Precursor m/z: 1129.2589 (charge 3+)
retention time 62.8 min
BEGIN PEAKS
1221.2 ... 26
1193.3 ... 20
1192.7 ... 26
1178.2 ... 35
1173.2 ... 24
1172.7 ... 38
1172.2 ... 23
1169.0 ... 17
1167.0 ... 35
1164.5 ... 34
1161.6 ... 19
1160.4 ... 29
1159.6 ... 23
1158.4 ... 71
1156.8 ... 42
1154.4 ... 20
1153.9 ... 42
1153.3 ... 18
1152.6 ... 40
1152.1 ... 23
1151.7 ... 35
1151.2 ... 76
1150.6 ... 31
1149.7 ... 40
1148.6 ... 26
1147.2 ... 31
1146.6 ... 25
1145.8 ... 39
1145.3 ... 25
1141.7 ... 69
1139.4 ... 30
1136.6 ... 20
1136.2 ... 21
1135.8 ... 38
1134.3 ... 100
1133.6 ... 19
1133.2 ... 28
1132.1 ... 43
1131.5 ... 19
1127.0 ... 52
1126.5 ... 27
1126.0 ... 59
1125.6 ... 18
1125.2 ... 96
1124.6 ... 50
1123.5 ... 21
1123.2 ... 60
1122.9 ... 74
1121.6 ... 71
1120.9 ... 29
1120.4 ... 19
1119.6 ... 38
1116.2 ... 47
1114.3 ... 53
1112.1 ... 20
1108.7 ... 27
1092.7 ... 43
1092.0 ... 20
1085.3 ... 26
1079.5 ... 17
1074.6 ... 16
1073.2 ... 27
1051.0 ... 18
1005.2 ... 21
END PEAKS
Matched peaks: -
Putative IDs:
  SVNAISSIEQGLGATAIGDGLALGVDMASSIPDKK | 60%
  another sequence or form | 40%

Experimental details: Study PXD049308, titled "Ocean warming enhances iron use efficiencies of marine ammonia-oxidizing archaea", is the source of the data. Sample organism: Nitrosopumilus maritimus SCM1. enzyme=trypsin. MS/MS acquired on Orbitrap Fusion. Low-resolution MS/MS; allow 0.5 m/z on fragment masses.